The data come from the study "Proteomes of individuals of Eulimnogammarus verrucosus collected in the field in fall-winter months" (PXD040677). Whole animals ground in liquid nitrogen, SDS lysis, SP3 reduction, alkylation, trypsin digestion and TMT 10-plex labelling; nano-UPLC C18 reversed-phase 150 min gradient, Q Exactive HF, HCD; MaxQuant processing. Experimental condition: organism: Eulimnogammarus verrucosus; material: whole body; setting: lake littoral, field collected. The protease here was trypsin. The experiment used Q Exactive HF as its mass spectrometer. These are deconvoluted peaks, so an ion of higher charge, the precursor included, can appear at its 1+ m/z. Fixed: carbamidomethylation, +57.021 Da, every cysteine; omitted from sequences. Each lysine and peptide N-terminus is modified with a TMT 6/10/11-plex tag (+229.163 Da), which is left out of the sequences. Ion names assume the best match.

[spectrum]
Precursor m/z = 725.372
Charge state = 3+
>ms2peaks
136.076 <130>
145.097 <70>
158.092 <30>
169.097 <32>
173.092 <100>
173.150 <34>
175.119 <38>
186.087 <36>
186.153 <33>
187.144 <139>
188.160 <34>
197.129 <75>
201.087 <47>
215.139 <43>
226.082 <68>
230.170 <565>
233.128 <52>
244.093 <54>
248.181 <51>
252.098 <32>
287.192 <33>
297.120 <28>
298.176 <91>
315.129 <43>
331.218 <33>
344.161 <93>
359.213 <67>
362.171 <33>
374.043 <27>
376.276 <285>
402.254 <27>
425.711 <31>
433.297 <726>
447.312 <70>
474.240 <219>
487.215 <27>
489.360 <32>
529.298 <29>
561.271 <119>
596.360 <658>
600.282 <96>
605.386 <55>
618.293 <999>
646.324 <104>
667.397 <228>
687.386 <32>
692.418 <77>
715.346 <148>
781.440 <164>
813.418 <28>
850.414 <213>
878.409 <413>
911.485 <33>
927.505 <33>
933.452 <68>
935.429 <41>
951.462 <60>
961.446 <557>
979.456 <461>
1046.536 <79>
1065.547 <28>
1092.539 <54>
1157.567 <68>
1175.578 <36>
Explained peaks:
m/z 376.28: y1+
m/z 433.30: y2+
m/z 596.36: y3+
m/z 667.40: y4+
m/z 781.44: y5+
m/z 359.21: b1+
m/z 474.24: b2+
m/z 561.27: b3+
m/z 618.29: b4+
m/z 715.35: b5+
m/z 878.41: b6+
m/z 979.46: b7+
m/z 1092.54: b8+
m/z 1065.55: y8-NH3+
m/z 600.28: b4-H2O+
m/z 961.45: b7-H2O+
m/z 1175.58: b9-H2O+
m/z 331.22: a1+
m/z 850.41: a6+
m/z 951.46: a7+
m/z 145.10: internal-TA-CO
m/z 158.09: internal-NA-CO
m/z 173.09: internal-TA
m/z 186.09: internal-NA
m/z 187.14: internal-TI-CO
m/z 197.13: internal-TI-H2O
m/z 201.09: internal-AE
m/z 215.14: internal-TI
m/z 226.08: internal-EN-H2O
m/z 244.09: internal-EN
m/z 297.12: internal-AEN-H2O
m/z 315.13: internal-AEN
m/z 344.16: internal-PYT-H2O
m/z 362.17: internal-PYT
m/z 136.08: imm(Y)
m/z 230.17: tag ion
Proposed sequence: EDSGPYTITAENAYGK (99%)
Modified residues: only the fixed ones; Chemical formula: C90[13C]8H150N20[15N]2O33; Share of listed intensity explained: 85%; Cleavages seen: 13 of 15; Neutral mass: 2173.094 Da; Order not fixed by the main ion series: T9-E11